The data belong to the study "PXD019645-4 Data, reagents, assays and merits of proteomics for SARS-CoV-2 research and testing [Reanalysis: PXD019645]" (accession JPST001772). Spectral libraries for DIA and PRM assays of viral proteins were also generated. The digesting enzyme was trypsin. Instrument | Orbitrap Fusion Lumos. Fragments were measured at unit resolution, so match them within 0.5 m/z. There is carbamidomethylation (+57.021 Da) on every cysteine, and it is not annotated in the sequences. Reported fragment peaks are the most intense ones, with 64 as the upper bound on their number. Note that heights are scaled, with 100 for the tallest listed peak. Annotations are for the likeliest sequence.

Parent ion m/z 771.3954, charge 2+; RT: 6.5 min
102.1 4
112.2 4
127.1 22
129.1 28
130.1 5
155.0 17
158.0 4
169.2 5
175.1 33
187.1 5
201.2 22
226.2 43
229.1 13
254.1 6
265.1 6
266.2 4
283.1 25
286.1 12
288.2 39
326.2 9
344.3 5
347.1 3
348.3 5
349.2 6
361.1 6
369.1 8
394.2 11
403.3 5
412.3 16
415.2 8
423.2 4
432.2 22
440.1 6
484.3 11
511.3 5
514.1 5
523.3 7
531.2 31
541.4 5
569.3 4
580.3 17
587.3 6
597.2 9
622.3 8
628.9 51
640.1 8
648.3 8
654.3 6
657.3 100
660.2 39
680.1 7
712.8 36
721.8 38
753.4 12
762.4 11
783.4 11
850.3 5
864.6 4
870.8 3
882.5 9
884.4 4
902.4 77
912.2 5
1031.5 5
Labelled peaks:
m/z 175.1: y1 +R
m/z 361.1: y3 +GE
m/z 432.2: y4 +A
m/z 531.2: y5 +V
m/z 660.2: y6 +E
m/z 902.4: y8 +EL
m/z 1031.5: y9 +E
m/z 580.3: y10²⁺ +K
m/z 628.9: y11²⁺ +P
m/z 657.3: y12²⁺ +G
m/z 721.8: y13²⁺ +E
m/z 229.1: b2 +VE
m/z 286.1: b3 +G
m/z 511.3: b5 +PK
m/z 882.5: b8 +EEL
m/z 158.0: y1-NH3
m/z 415.2: y4-NH3
m/z 884.4: y8-H2O
m/z 712.8: y13-H2O²⁺
m/z 622.3: b6-H2O
m/z 201.2: a2
m/z 762.4: parent-H2O²⁺
Peptide call: VEGPKEELEVAGER
P(correct): 99%
Molecular formula: C65H108N18O25 | Precursor mass error: +1.9 ppm | Bonds covered: 11 of 13 | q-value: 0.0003 | Observed mass: 1540.776 Da | Stretches of unproven order: E7-L8, G12-E13